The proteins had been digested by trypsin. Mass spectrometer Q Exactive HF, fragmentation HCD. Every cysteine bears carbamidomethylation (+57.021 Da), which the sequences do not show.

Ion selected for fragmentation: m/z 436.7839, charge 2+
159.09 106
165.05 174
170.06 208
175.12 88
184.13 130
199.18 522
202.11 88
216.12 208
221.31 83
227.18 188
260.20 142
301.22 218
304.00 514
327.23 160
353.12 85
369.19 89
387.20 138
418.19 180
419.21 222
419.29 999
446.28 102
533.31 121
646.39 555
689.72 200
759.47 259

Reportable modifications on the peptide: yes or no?
Negative.

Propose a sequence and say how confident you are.
1. ILISWLK, probability 98%

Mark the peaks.
159.09 [Imm-W], 199.18 [a2], 227.18 [b2], 260.20 [y2], 446.28 [y3], 533.31 [y4], 646.39 [y5], 759.47 [y6]

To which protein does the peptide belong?
Bifunctional epoxide hydrolase 2 (ephx2, Q5PRC6), residues 537 to 543.

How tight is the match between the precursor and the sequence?
Compared with the calculated m/z (436.7838), the error amounts to +0.1 ppm.

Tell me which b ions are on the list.
b2.